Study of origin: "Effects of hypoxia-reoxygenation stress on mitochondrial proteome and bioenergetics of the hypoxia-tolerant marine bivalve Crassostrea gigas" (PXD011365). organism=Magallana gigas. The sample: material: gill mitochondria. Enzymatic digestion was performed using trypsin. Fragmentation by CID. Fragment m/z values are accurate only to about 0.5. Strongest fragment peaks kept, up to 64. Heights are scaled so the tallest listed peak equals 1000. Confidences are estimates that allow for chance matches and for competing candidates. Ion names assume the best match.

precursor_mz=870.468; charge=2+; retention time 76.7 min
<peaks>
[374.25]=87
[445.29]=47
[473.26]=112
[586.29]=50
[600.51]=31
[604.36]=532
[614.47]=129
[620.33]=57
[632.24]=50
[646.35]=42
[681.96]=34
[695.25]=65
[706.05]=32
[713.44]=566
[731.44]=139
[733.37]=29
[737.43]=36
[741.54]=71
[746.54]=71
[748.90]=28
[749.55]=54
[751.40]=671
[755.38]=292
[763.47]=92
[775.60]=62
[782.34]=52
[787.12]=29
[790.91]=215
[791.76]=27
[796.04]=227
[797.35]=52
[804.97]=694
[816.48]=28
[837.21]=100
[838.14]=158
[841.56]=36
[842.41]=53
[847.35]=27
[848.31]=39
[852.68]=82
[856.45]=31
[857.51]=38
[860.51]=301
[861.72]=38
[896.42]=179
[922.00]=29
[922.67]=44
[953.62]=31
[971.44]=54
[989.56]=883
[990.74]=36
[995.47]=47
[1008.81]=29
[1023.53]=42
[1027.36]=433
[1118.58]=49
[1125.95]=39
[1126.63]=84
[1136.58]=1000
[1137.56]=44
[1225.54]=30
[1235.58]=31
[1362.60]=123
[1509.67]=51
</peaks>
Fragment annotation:
604.36 y5+
751.40 y6+ +F
1027.36 y8+ +FE
1126.63 y9+ +V
763.47 y13++
614.47 b6+
713.44 b7+ +V
860.51 b8+ +F
989.56 b9+ +E
1136.58 b10+ +F
1362.60 b12+ +PE
1509.67 b13+ +F
755.38 b13++
733.37 y6-H2O+
842.41 b8-H2O+
971.44 b9-H2O+
1118.58 b10-H2O+
796.04 b14-H2O++
804.97 b14++ or y14-H2O++
990.74 b9+ isotope
1137.56 b10+ isotope
Rank 1: LTGKDVVFEFPEFVL (confident, 99%)
Mods: none; Formula: C85H126N16O23; Theoretical neutral mass: 1738.9182 Da; Matched intensity: 72%; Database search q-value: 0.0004; Measured neutral mass: 1738.921 Da